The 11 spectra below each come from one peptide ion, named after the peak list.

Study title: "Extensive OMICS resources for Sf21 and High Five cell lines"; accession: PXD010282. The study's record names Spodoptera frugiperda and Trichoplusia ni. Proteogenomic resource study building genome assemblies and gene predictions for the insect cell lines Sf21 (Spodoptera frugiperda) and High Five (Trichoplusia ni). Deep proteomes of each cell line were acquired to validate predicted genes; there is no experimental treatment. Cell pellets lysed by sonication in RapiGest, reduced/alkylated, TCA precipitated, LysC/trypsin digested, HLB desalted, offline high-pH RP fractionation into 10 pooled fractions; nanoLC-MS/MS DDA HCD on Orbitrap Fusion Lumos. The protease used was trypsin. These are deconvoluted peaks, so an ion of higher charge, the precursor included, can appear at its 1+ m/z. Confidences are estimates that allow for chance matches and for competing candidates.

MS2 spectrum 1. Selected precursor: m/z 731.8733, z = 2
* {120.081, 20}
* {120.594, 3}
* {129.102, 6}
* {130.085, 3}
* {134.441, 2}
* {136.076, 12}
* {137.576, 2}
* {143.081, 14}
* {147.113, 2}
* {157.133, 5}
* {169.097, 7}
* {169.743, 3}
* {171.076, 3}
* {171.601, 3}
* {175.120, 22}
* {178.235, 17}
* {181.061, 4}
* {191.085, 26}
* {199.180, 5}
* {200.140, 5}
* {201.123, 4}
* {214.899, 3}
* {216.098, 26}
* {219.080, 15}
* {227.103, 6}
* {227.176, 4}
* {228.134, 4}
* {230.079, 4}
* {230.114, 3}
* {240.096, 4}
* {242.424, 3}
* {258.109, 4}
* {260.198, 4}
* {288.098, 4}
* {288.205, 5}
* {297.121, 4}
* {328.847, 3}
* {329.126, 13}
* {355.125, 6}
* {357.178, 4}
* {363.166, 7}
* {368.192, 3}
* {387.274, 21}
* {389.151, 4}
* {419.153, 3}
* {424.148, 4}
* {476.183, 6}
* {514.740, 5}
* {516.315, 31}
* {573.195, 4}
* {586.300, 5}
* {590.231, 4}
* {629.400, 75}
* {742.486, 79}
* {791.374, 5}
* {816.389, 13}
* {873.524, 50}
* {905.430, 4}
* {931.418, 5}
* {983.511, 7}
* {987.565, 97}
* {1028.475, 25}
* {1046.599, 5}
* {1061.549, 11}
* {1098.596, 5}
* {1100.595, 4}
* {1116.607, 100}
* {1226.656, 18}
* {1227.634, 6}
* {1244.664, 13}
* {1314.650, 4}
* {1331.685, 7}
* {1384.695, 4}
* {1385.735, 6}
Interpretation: MSQENMLLEVIR
How sure: 99%
Competing matches: none in contention
Chemical formula: C61H107N17O20S2
Monoisotopic mass: 1461.7320 Da
Intensity explained: 70%
From protein: Uncharacterized protein LOC113500639 (LOC113500639, A0A7E5W9H9)
Residues: 16-27
Identified fragments:
m/z 175.120: y1
m/z 288.205: y2
m/z 387.274: y3
m/z 516.315: y4
m/z 629.400: y5
m/z 742.486: y6
m/z 873.524: y7
m/z 987.565: y8
m/z 1116.607: y9
m/z 1244.664: y10
m/z 1331.685: y11
m/z 219.080: b2
m/z 476.183: b4
m/z 590.231: b5
m/z 1098.596: y9-18
m/z 1226.656: y10-18
m/z 1227.634: y10-17
m/z 1314.650: y11-17
m/z 329.126: b3-18
m/z 573.195: b5-17
m/z 191.085: a2
m/z 199.180: internal LL-28
m/z 216.098: internal SQ
m/z 227.176: internal LL
m/z 230.114: internal QE-28
m/z 240.096: internal QE-18
m/z 258.109: internal QE

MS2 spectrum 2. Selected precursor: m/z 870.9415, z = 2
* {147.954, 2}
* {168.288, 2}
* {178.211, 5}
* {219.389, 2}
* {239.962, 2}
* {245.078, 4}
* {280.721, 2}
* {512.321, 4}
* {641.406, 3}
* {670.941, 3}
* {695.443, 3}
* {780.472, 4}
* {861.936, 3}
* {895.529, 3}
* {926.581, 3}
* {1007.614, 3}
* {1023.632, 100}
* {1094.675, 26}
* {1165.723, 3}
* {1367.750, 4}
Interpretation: EDEDSAAPATLLQRPK
How sure: 90%
Competing matches: none in contention
Chemical formula: C73H121N21O28
Monoisotopic mass: 1739.8690 Da
Intensity explained: 82%
From protein: ATP-binding cassette sub-family F member 1 (LOC113492531, A0A7E5VC04)
Residues: 656-671
Identified fragments:
m/z 641.406: y5
m/z 926.581: y8
m/z 1023.632: y9
m/z 512.321: y9^2
m/z 1094.675: y10
m/z 1165.723: y11
m/z 1367.750: y13
m/z 245.078: b2
m/z 861.936: p-18^2

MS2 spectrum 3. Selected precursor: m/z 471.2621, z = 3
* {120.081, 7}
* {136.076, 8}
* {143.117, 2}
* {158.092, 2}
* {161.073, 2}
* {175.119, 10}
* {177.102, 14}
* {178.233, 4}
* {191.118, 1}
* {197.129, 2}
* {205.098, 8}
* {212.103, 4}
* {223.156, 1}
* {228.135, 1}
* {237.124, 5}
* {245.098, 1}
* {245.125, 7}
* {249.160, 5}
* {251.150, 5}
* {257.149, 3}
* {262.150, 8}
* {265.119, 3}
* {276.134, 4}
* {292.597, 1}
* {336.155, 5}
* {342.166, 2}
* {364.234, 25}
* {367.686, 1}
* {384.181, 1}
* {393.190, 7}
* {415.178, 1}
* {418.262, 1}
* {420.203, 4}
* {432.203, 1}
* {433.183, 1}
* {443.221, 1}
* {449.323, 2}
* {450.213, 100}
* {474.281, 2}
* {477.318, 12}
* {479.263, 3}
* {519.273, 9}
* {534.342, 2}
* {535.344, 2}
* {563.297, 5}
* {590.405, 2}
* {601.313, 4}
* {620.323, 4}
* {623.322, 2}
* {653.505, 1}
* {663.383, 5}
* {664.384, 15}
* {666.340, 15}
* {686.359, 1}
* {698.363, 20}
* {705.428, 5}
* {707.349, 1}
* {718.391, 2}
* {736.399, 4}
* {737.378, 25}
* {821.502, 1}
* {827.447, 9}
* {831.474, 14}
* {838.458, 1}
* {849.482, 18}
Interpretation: LLHIIDSGIGMSR
How sure: 99%
Competing matches: none in contention
Chemical formula: C61H106N18O18S
Monoisotopic mass: 1410.7653 Da
Intensity explained: 53%
From protein: Endoplasmin (LOC113506484, A0A7E5WWA9)
Residues: 148-160
Identified fragments:
m/z 175.119: y1
m/z 262.150: y2
m/z 393.190: y3
m/z 450.213: y4
m/z 563.297: y5
m/z 620.323: y6
m/z 707.349: y7
m/z 364.234: b3
m/z 477.318: b4
m/z 590.405: b5
m/z 705.428: b6
m/z 849.482: b8
m/z 158.092: y1-17
m/z 245.125: y2-17
m/z 432.203: y4-18
m/z 433.183: y4-17
m/z 831.474: b8-18
m/z 449.323: a4
m/z 223.156: internal LH-28
m/z 228.135: internal GIG
m/z 251.150: internal LH
m/z 479.263: internal HIID

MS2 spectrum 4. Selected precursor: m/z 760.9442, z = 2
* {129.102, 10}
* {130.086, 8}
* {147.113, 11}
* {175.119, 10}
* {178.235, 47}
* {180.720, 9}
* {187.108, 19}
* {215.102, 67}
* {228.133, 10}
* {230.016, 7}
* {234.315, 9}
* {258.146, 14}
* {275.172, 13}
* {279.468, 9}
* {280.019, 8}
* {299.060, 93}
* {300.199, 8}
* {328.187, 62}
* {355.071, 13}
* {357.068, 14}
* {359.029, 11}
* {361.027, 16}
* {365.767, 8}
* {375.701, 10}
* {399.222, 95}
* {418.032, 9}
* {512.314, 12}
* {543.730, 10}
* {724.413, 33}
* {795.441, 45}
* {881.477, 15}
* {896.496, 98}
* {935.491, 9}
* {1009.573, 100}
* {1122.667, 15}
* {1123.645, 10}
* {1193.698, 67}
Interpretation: DVIALLTAHNVVQK
How sure: 99%
Competing matches: none in contention
Chemical formula: C68H117N19O20
Monoisotopic mass: 1519.8722 Da
Intensity explained: 68%
From protein: tRNA (34-2'-O)-methyltransferase regulator WDR6 (LOC113500277, A0A7E5W840)
Residues: 109-122
Identified fragments:
m/z 147.113: y1
m/z 275.172: y2
m/z 724.413: y6
m/z 795.441: y7
m/z 896.496: y8
m/z 1009.573: y9
m/z 1122.667: y10
m/z 1193.698: y11
m/z 215.102: b2
m/z 328.187: b3
m/z 399.222: b4
m/z 512.314: b5
m/z 129.102: y1-18
m/z 130.086: y1-17
m/z 258.146: y2-17
m/z 187.108: a2
m/z 228.133: internal VQ

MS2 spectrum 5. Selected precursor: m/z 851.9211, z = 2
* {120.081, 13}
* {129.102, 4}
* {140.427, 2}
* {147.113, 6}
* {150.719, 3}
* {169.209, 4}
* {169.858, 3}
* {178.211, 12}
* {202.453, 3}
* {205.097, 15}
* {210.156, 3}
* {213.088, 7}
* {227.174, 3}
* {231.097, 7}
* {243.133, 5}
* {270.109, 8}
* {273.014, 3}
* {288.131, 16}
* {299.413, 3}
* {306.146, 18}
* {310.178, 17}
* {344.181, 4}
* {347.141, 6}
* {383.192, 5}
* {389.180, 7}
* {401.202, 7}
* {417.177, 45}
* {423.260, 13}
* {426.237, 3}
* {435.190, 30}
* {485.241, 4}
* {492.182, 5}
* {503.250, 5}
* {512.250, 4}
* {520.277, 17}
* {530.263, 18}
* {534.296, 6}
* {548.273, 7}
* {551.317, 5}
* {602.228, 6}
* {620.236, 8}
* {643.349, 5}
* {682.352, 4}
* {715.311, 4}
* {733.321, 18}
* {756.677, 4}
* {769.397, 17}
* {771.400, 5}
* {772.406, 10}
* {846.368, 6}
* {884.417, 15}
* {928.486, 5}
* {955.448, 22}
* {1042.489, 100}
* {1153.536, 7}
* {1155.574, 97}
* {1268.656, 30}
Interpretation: FGTEIISADSMQIYK
How sure: 99%
Competing matches: none in contention
Chemical formula: C76H119N17O25S
Monoisotopic mass: 1701.8284 Da
Intensity explained: 76%
From protein: tRNA dimethylallyltransferase (LOC113497756, A0A7E5VY96)
Residues: 35-49
Identified fragments:
m/z 147.113: y1
m/z 310.178: y2
m/z 423.260: y3
m/z 551.317: y4
m/z 769.397: y6
m/z 884.417: y7
m/z 955.448: y8
m/z 1042.489: y9
m/z 1155.574: y10
m/z 1268.656: y11
m/z 205.097: b2
m/z 306.146: b3
m/z 435.190: b4
m/z 548.273: b5
m/z 129.102: y1-18
m/z 534.296: y4-17
m/z 417.177: b4-18
m/z 530.263: b5-18
m/z 643.349: b6-18
m/z 520.277: a5
m/z 213.088: internal TE-18
m/z 227.174: internal II
m/z 231.097: internal TE
m/z 243.133: internal EI
m/z 344.181: internal TEI
m/z 347.141: internal SMQ
m/z 401.202: internal GTEI
m/z 120.081: imm F

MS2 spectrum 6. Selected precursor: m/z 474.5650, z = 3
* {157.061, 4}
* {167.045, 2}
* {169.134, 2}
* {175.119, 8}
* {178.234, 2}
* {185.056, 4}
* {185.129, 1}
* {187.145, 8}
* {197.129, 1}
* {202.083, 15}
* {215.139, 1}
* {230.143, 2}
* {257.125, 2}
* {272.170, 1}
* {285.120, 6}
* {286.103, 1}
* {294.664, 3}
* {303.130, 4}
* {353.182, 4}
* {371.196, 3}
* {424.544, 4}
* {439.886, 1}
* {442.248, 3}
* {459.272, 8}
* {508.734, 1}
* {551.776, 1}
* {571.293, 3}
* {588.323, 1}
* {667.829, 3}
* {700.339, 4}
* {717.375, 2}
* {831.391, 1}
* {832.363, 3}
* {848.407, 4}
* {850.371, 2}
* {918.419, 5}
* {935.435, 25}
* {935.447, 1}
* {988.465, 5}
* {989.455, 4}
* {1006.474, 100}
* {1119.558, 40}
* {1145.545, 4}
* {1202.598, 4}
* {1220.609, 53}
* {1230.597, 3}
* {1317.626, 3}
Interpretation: SNTIASMEEAGRR
How sure: 99%
Competing matches: none in contention
Chemical formula: C55H96N20O22S
Monoisotopic mass: 1420.6729 Da
Intensity explained: 86%
Identified fragments:
m/z 175.119: y1
m/z 230.143: y4^2
m/z 588.323: y5
m/z 294.664: y5^2
m/z 848.407: y7
m/z 935.435: y8
m/z 1006.474: y9
m/z 1119.558: y10
m/z 1220.609: y11
m/z 667.829: y12^2
m/z 202.083: b2
m/z 303.130: b3
m/z 442.248: y4-17
m/z 571.293: y5-17
m/z 700.339: y6-17
m/z 918.419: y8-17
m/z 988.465: y9-18
m/z 989.455: y9-17
m/z 551.776: y10-17^2
m/z 1202.598: y11-18
m/z 1317.626: y12-17
m/z 185.056: b2-17
m/z 285.120: b3-18
m/z 286.103: b3-17
m/z 185.129: internal IA
m/z 187.145: internal TI-28
m/z 197.129: internal TI-18
m/z 215.139: internal TI

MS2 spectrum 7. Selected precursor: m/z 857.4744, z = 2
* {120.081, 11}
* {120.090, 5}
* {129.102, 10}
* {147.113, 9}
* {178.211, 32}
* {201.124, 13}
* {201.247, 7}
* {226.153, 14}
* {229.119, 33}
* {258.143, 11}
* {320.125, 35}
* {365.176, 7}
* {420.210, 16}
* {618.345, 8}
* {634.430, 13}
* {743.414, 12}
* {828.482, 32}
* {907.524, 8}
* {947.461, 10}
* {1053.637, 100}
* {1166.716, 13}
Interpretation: VEFGDLPKPIVVGSEK
How sure: 90%
Competing matches: none in contention
Chemical formula: C79H128N18O24
Monoisotopic mass: 1712.9349 Da
Intensity explained: 83%
From protein: Pre-mRNA cleavage complex 2 protein Pcf11 isoform X1 (LOC113502975, A0A7E5WIE8)
Residues: 1101-1116
Identified fragments:
m/z 147.113: y1
m/z 420.210: y4
m/z 618.345: y6
m/z 828.482: y8
m/z 1053.637: y10
m/z 1166.716: y11
m/z 743.414: y14^2
m/z 229.119: b2
m/z 129.102: y1-18
m/z 258.143: y2-18
m/z 201.124: a2
m/z 226.153: internal PK
m/z 320.125: internal FGD
m/z 634.430: internal PKPIVV
m/z 120.081: imm F

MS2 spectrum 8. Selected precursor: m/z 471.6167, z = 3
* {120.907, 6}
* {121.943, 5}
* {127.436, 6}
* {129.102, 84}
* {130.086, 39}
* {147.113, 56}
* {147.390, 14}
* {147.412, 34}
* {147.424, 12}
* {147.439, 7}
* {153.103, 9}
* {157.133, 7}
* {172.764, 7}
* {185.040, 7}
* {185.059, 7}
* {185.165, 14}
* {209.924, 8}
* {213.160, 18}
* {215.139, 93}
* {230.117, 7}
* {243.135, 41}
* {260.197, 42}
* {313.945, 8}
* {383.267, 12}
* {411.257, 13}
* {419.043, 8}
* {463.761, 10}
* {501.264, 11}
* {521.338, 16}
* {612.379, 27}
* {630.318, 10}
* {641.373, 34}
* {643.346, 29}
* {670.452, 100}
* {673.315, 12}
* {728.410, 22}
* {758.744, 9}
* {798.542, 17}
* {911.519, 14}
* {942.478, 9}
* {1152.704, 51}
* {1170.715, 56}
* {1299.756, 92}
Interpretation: LEEDKKPTLVIK
How sure: 99%
Competing matches: none in contention
Chemical formula: C64H113N15O20
Monoisotopic mass: 1411.8286 Da
Intensity explained: 70%
Identified fragments:
m/z 147.113: y1
m/z 260.197: y2
m/z 670.452: y6
m/z 798.542: y7
m/z 521.338: y9^2
m/z 1170.715: y10
m/z 1299.756: y11
m/z 243.135: b2
m/z 129.102: y1-18
m/z 130.086: y1-17
m/z 1152.704: y10-18
m/z 641.373: y11-18^2
m/z 215.139: a2
m/z 185.165: internal LV-28
m/z 213.160: internal LV

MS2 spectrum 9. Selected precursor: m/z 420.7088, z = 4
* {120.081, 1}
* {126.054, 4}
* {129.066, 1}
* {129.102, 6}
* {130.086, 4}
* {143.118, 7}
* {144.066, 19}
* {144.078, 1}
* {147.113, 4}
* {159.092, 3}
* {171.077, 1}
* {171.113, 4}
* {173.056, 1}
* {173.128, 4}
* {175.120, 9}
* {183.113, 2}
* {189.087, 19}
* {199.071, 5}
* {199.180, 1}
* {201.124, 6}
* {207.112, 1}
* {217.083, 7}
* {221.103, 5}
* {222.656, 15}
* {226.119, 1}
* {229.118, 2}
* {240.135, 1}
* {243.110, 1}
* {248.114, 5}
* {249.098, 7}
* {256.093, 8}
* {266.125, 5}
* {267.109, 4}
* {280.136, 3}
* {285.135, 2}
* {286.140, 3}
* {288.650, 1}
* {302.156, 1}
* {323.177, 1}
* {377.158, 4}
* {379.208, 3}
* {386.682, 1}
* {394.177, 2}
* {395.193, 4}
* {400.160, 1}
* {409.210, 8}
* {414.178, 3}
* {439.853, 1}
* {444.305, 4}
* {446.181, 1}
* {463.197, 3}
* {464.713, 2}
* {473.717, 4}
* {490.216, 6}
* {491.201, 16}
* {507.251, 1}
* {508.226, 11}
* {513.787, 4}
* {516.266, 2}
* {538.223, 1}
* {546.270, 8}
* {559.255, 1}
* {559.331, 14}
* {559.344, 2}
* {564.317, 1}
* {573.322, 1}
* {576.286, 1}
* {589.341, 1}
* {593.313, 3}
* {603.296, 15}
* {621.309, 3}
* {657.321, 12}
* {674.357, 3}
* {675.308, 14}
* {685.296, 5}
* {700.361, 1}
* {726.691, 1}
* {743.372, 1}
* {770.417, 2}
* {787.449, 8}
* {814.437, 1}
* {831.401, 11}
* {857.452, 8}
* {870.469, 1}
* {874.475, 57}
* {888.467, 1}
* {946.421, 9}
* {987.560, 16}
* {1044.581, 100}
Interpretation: QHQNLLDGVEHFDK
How sure: 99%
Competing matches: none in contention
Chemical formula: C73H110N22O24
Monoisotopic mass: 1678.8063 Da
Intensity explained: 28%
Identified fragments:
m/z 147.113: y1
m/z 409.210: y3
m/z 546.270: y4
m/z 675.308: y5
m/z 831.401: y7
m/z 946.421: y8
m/z 473.717: y8^2
m/z 266.125: b2
m/z 508.226: b4
m/z 621.309: b5
m/z 129.102: y1-18
m/z 130.086: y1-17
m/z 464.713: y8-18^2
m/z 248.114: b2-18
m/z 249.098: b2-17
m/z 377.158: b3-17
m/z 490.216: b4-18
m/z 491.201: b4-17
m/z 603.296: b5-18
m/z 302.156: b5-18^2
m/z 593.313: a5
m/z 286.140: internal LDG
m/z 400.160: internal HFD
m/z 414.178: internal EHF
m/z 120.081: imm F

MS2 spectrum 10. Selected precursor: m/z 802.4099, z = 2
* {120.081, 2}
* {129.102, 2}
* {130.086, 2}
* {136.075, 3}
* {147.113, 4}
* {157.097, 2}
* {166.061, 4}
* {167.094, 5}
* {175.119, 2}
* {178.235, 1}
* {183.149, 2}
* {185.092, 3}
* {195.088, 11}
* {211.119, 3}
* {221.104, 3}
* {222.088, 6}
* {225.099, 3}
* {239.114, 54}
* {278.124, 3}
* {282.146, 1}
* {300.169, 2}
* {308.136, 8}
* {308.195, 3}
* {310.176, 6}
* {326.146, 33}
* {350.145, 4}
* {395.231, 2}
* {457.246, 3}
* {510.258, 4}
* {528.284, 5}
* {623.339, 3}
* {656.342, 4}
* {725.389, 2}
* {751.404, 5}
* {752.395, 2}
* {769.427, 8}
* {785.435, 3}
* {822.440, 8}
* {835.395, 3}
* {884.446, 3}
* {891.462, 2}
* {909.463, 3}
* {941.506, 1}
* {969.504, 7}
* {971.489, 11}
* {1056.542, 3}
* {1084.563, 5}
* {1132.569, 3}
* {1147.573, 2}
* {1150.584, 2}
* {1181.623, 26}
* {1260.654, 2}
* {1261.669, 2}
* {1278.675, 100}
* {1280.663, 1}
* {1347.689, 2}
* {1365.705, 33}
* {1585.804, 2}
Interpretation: THSPPISDLQAFYK
How sure: 99%
Competing matches: none in contention
Chemical formula: C74H110N18O22
Monoisotopic mass: 1602.8042 Da
Intensity explained: 81%
Identified fragments:
m/z 147.113: y1
m/z 310.176: y2
m/z 457.246: y3
m/z 528.284: y4
m/z 656.342: y5
m/z 769.427: y6
m/z 884.446: y7
m/z 971.489: y8
m/z 1084.563: y9
m/z 1181.623: y10
m/z 1278.675: y11
m/z 1365.705: y12
m/z 239.114: b2
m/z 326.146: b3
m/z 835.395: b8
m/z 1147.573: b11
m/z 129.102: y1-18
m/z 130.086: y1-17
m/z 752.395: y6-17
m/z 1260.654: y11-18
m/z 1347.689: y12-18
m/z 221.104: b2-18
m/z 308.136: b3-18
m/z 211.119: a2
m/z 157.097: internal SP-28
m/z 185.092: internal SP
m/z 225.099: internal HS
m/z 282.146: internal SPP
m/z 308.195: internal PPI
m/z 395.231: internal SPPI
m/z 510.258: internal PPISD
m/z 623.339: internal PPISDL
m/z 120.081: imm F
m/z 136.075: imm Y

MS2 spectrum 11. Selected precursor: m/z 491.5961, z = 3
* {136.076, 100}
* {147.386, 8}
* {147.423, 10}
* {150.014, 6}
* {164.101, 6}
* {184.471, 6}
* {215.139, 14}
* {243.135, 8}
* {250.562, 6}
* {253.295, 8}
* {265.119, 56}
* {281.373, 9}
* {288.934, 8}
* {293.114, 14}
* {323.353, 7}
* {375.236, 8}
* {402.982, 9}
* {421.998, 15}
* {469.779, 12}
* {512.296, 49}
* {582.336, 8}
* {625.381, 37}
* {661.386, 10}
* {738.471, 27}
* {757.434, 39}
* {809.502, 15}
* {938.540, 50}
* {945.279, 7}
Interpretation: YEELEAIIHSLR
How sure: 99%
Competing matches: none in contention
Chemical formula: C66H105N17O21
Monoisotopic mass: 1471.7671 Da
Intensity explained: 71%
Identified fragments:
m/z 375.236: y3
m/z 512.296: y4
m/z 625.381: y5
m/z 738.471: y6
m/z 809.502: y7
m/z 938.540: y8
m/z 469.779: y8^2
m/z 293.114: b2
m/z 265.119: a2
m/z 215.139: internal EL-28
m/z 243.135: internal EL
m/z 136.076: imm Y